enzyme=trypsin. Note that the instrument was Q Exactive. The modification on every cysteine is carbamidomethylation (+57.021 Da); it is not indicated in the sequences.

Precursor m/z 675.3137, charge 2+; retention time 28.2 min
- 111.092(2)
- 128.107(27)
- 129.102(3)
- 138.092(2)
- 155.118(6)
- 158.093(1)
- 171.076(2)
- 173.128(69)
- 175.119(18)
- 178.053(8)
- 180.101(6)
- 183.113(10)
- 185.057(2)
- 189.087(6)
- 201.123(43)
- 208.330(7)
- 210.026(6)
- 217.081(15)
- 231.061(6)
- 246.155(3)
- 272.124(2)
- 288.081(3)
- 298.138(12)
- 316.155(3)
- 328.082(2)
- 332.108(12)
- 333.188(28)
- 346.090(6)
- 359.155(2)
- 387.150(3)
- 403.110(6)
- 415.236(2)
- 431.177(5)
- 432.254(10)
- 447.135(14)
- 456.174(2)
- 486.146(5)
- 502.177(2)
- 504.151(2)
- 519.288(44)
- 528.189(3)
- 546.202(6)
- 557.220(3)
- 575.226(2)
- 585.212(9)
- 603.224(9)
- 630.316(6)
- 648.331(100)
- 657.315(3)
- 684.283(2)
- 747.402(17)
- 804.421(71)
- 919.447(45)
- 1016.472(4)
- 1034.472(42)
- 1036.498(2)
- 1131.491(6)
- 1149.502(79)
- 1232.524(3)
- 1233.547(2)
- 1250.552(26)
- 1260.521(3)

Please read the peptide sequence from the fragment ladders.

Precursor (2+) at m/z 675.3137: neutral mass 1348.613 Da.

Reading the y ions from the C-terminus, with water plus a proton (19.018) as the start:
y1 175.119: +156.101 = R
y2 246.155: +71.036 = A
y3 333.188: +87.033 = S
y4 432.254: +99.066 = V
y5 519.288: +87.034 = S
y6 648.331: +129.043 = E
y7 747.402: +99.071 = V
y8 804.421: +57.019 = G
y9 919.447: +115.026 = D
y10 1034.472: +115.025 = D
y11 1149.502: +115.030 = D
y12 1250.552: +101.050 = T
From the final y ion to the whole peptide (MH+): 99.07 = V

b series, reading in from the N-terminus, initial value a proton (1.007):
b2 201.123: +200.116 = a mass that would fit L/I + S, or T + V
b4 431.177: +230.054 = possibly D + D
b5 546.202: +115.025 = D
b6 603.224: +57.022 = G

We match the spectrum to VTDDDGVESVSAR, calculated mass 1348.611 Da.

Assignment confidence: almost certain
Assigned peaks: y1 (175.12), y2 (246.16), y3 (333.19), y4 (432.25), y5 (519.29), y6 (648.33), y7 (747.40), y8 (804.42), y9 (919.45), y10 (1034.47), y11 (1149.50), y12 (1250.55), b2 (201.12), b4 (431.18), b5 (546.20), b6 (603.22), y1-NH3 (158.09), y6-H2O (630.32), y10-H2O (1016.47), y11-H2O (1131.49), b2-H2O (183.11), b3-H2O (298.14), b5-H2O (528.19), b6-H2O (585.21), b7-H2O (684.28), a2 (173.13), a6 (575.23), int TD-CO (189.09), int TD (217.08), int DD (231.06), int DGV (272.12), int DDG (288.08), int TDD (332.11), int DDD (346.09), int DDGV (387.15), int DDDG (403.11), int TDDD (447.14)